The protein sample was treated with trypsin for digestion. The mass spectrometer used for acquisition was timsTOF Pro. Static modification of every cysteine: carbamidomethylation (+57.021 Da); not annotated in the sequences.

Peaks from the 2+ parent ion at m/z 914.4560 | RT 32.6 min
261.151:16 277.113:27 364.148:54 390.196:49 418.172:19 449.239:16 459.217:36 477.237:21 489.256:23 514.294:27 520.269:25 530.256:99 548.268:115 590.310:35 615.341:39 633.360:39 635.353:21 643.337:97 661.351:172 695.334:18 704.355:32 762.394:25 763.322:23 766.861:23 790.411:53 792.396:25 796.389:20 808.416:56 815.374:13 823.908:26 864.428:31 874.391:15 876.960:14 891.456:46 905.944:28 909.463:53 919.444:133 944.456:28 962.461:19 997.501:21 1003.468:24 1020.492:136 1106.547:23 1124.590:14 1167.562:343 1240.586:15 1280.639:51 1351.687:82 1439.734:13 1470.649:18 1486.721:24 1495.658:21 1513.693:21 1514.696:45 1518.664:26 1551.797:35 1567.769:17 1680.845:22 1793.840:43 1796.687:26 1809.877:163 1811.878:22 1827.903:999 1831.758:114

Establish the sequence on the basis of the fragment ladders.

The precursor has m/z 914.4560 and charge 2+, which gives a neutral mass of 1826.897 Da.

y series, C-terminal residue first, counted from water plus a proton (19.018):
y2 261.151: +242.133 = a gap (could be E + L/I, or K + N, in either order)
y3 390.196: +129.045 = E
y4 489.256: +99.060 = V
y5 590.310: +101.054 = T
y6 704.355: +114.045 = N
y8 919.444: +215.089 = a gap (could be N + T, or Q + S, in either order)
y9 1020.492: +101.048 = T
y10 1167.562: +147.070 = F
y11 1280.639: +113.077 = L/I
y12 1351.687: +71.048 = A
y14 1551.797: +200.110 = a gap (could be L/I + S, or T + V, in either order)
y15 1680.845: +129.048 = E
Subtracting the last y ion from MH+: 147.06 = F

From a start of one proton (1.007), the b ions read from the N-terminal end:
b2 277.113: +276.106 = a gap (could be E + F, in either order)
b3 364.148: +87.035 = S
b4 477.237: +113.089 = L/I
b5 548.268: +71.031 = A
b6 661.351: +113.083 = L/I
b7 808.416: +147.065 = F
b8 909.463: +101.047 = T
b? 1567.769: +658.306 = a gap, left open
From the final b ion to the full peptide (MH+, water subtracted): 242.13 = a gap (could be E + L/I, or K + N, in either order)

Putting the steps together: FESLALFT{215.089}NTVE{242.133}. This is not a full sequence. L = Leu or Ile.

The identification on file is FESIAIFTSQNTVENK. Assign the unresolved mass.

215.089 Da is SQ, whose residues add up to 215.091.
242.133 Da is NK, whose residues add up to 242.138.
Peptide mass: 1826.905 Da (calculated).

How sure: confident
What each peak is: 1827.903 -> parent | 1167.562 -> y10 | 661.351 -> b6 | 1020.492 -> y9 | 919.444 -> y8 | 548.268 -> b5 | 530.256 -> b5-H2O | 643.337 -> b6-H2O | 1351.687 -> y12 | 808.416 -> b7 | 364.148 -> b3 | 909.463 -> b8 | 790.411 -> b7-H2O | 1280.639 -> y11 | 390.196 -> y3 | 891.456 -> b8-H2O | 633.360 -> a6 | 459.217 -> b4-H2O | 590.310 -> y5 | 1551.797 -> y14 | 704.355 -> y6 | 905.944 -> parent-NH3 2+ | 277.113 -> b2 | 1003.468 -> y9-NH3 | 489.256 -> y4 | 1106.547 -> b10-H2O | 1680.845 -> y15 | 477.237 -> b4 | 1567.769 -> b14 | 449.239 -> a4 | 261.151 -> y2 | 815.374 -> y7-NH3